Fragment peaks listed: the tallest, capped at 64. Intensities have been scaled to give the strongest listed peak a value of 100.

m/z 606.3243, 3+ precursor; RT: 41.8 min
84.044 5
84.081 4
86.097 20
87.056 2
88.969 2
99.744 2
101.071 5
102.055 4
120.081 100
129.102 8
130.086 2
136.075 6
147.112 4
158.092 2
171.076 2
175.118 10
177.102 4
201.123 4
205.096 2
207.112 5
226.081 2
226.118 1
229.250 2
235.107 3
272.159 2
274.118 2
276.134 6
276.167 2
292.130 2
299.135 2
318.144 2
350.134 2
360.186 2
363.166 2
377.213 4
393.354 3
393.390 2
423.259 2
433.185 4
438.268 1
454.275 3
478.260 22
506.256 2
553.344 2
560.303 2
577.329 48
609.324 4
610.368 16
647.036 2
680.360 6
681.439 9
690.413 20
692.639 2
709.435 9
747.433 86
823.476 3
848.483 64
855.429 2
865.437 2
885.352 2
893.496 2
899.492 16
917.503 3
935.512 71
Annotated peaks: 147.11 [y1], 423.26 [y3], 609.32 [y5], 680.36 [y6], 865.44 [y8], 454.28 [b4], 553.34 [b5], 610.37 [b6], 709.44 [b7], 823.48 [b8], 129.10 [y1-H2O], 130.09 [y1-NH3], 560.30 [b11-H2O(2+)], 681.44 [a7], 350.13 [internal GEY], 84.04 [imm E-H2O], 84.08 [imm K-NH3], 86.10 [imm L/I], 87.06 [imm N], 102.06 [imm E], 136.08 [imm Y]
Best match: RPTVVGVNENAAGEYIK, confident
Mods: none
Monoisotopic mass: 1815.9479 Da
Order taken from the database: R1-V4, N10-A11, G13-E14, Y15-I16
Looks chimeric with: AGFSTGIVTTTR, charge 2, m/z 605.82; its peaks: 175.12 [y1], 276.13 [b3], 276.17 [y2], 363.17 [b4], 377.21 [y3], 478.26 [y4], 577.33 [y5], 690.41 [y6], 747.43 [y7], 848.48 [y8], 935.51 [y9]

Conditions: Species sampled: Schistosoma mansoni. Proteins were subjected to digestion with trypsin. Instrument used: Q Exactive HF.